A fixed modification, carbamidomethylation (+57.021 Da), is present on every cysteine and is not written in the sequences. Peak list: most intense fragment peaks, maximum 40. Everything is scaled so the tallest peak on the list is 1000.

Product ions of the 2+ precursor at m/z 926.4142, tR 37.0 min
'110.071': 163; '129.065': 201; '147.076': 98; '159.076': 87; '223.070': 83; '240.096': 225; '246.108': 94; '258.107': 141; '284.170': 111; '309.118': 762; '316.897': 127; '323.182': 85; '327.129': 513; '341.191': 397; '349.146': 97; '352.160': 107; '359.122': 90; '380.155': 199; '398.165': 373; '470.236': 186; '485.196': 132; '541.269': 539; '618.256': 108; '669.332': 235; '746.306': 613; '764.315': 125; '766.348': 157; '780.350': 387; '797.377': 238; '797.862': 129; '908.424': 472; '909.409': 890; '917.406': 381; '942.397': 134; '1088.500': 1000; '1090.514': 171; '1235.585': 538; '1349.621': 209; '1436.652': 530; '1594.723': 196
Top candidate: EQSASNFYQQQAEGHK
ID confidence: confident
Other possibilities: none
Molecular formula: C78H114N24O29
Calculated mass: 1850.8184 Da
Source protein: Bridging integrator 2 (BIN2, Q9UBW5)
Residues: 44-59
Species: Homo sapiens
Measured neutral mass: 1850.814 Da
Order not shown by the fragments: E1-Q2, S3-A4, Y8-Q9, H15-K16
Matched peaks:
'110.071': 163 = Imm-H; '129.065': 201 = none; '147.076': 98 = none; '159.076': 87 = int. SA; '223.070': 83 = none; '240.096': 225 = b2-H2O+; '246.108': 94 = int. SAS; '258.107': 141 = b2+; '284.170': 111 = y2+; '309.118': 762 = none; '316.897': 127 = none; '323.182': 85 = y3-H2O+; '327.129': 513 = b3-H2O+; '341.191': 397 = y3+; '349.146': 97 = none; '352.160': 107 = none; '359.122': 90 = none; '380.155': 199 = none; '398.165': 373 = b4-H2O+; '470.236': 186 = y4+; '485.196': 132 = b5-H2O+; '541.269': 539 = y5+; '618.256': 108 = none; '669.332': 235 = y6+; '746.306': 613 = b7-H2O+; '764.315': 125 = b7+; '766.348': 157 = none; '780.350': 387 = y7-NH3+; '797.377': 238 = y7+; '797.862': 129 = y14++; '908.424': 472 = y8-NH3+; '909.409': 890 = none; '917.406': 381 = parent-H2O++; '942.397': 134 = none; '1088.500': 1000 = y9+; '1090.514': 171 = none; '1235.585': 538 = y10+; '1349.621': 209 = y11+; '1436.652': 530 = y12+; '1594.723': 196 = y14+

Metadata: Organism of origin: Homo sapiens. The experiment used HCD for fragmentation.